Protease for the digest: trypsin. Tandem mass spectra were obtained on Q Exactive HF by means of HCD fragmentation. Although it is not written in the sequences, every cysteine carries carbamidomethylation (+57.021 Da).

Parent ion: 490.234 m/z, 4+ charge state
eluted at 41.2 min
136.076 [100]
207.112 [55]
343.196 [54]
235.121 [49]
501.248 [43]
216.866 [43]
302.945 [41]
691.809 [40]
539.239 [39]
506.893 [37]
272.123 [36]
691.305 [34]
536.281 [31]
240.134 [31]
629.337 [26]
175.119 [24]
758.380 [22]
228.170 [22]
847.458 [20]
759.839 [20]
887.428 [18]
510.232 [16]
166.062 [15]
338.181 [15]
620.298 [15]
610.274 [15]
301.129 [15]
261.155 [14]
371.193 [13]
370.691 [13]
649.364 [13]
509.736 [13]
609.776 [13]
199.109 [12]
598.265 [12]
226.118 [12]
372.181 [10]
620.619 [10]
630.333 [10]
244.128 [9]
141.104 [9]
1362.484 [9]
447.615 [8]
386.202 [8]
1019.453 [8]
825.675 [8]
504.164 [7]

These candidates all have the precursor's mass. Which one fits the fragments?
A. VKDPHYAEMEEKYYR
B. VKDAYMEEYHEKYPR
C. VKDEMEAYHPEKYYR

Choice A, VKDPHYAEMEEKYYR.

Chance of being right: 0.99
Annotation:
ion	m/z
y1	175.119
y2	338.181
y3	501.248
y4	629.337
y5	758.380
y6	887.428
y7++	509.736
y9++	609.776
y10++	691.305
y11++	759.839
y11+++	506.893
y12+++	539.239
b2	228.170
b3	343.196
b6++	370.691
internal-PH	235.121
internal-KD	244.128
internal-HY	301.129
internal-PHYAE	598.265
imm. Y	136.076
y9++ 13C	610.274
y10++ 13C	691.809